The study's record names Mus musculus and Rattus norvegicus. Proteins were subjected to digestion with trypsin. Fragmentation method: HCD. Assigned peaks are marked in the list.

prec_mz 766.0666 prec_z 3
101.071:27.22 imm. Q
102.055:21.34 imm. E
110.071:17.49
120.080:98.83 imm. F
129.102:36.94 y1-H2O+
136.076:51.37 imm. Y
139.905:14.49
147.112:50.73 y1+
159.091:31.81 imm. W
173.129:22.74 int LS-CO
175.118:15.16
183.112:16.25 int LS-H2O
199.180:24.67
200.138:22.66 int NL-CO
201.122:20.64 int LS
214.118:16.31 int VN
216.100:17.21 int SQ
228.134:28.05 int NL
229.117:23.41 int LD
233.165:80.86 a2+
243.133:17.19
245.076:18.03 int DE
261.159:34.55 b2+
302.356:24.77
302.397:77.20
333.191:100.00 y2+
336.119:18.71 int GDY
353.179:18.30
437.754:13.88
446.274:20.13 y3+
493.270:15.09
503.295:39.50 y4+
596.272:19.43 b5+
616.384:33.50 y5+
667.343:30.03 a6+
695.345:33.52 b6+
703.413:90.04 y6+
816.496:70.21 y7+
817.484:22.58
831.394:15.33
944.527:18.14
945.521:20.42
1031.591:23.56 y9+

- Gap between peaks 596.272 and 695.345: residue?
  The step is 99.073; valine (V) has residue mass 99.068 and matches it.

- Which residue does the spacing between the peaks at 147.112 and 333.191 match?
  It works out to 186.079, which fits tryptophan (W) (residue mass 186.079).

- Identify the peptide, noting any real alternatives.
  FLGDYVVNLDESQLSLGIWK
Est. probability: 0.99

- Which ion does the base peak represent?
  Identity of m/z 333.191: y2+ - the last 2 residues (WK), charge 1+.

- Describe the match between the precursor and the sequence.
  The error is -0.3 ppm, given a calculated m/z of 766.0668.

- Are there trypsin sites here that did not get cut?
  Zero.

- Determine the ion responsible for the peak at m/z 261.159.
  The ion b2+ gives the peak at m/z 261.159; it corresponds to the first 2 residues (FL), charge 1+.